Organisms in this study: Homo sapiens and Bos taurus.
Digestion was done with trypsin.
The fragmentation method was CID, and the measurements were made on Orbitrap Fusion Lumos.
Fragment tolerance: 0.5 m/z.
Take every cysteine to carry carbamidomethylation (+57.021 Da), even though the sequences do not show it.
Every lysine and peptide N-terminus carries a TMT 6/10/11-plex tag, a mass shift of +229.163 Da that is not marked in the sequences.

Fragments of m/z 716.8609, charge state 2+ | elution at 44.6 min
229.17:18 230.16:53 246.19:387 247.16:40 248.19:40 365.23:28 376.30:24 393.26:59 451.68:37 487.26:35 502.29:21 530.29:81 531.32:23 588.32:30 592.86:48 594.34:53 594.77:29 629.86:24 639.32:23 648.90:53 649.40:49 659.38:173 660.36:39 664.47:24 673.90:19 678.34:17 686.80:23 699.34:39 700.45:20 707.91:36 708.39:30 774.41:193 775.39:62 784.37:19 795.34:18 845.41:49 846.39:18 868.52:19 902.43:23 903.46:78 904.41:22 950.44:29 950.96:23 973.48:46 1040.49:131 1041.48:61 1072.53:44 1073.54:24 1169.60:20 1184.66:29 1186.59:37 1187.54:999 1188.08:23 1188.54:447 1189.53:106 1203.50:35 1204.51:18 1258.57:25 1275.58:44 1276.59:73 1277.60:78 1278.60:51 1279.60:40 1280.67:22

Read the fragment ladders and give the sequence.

Precursor: m/z 716.8609; charge: 2+; neutral mass: 1431.707 Da.

Stepping through the y ions from the C-terminus, beginning from water plus a proton (19.018):
y2 246.19: +227.17 = a gap that may be A + R, or L/I + N, or Q + V (this step gives no order)
y? 588.32: +342.13 = a gap that may be R + W (this step gives no order)
y? 774.41: +186.09 = W
y? 903.46: +129.05 = E
y? 1040.49: +137.03 = H
Remainder from the last y ion to MH+: 392.22 = Y with the terminal +229.16

The b series is read from the N-terminus and starts from a proton (1.007):
b1 393.26: +392.25 = Y with the terminal +229.16
b2 530.29: +137.03 = H
b3 659.38: +129.09 = E
b4 845.41: +186.03 = W
b5 902.43: +57.02 = G
b6 973.48: +71.05 = A
b7 1072.53: +99.05 = V
b8 1187.54: +115.01 = D
b9 1258.57: +71.03 = A
End of the b ladder to MH+ - H2O: 156.13 = R

The peptide assignment is YHEWGAVDAR, for which the calculated mass is 1431.710 Da.

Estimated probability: 0.99
Annotation: y2-NH3 at 229.17, y2 at 246.19, a1 at 365.23, b1 at 393.26, a2 at 502.29, b2 at 530.29, y6 at 588.32, b3 at 659.38, b3 iso1 at 660.36, precursor-H2O 2+ at 707.91, y7 at 774.41, y7 iso1 at 775.39, b4 at 845.41, b4 iso1 at 846.39, b5 at 902.43, y8 at 903.46, y8 iso1 at 904.41, b6 at 973.48, y9 at 1040.49, y9 iso1 at 1041.48, b7 at 1072.53, b7 iso1 at 1073.54, b8-H2O at 1169.60, b8 at 1187.54, b9 at 1258.57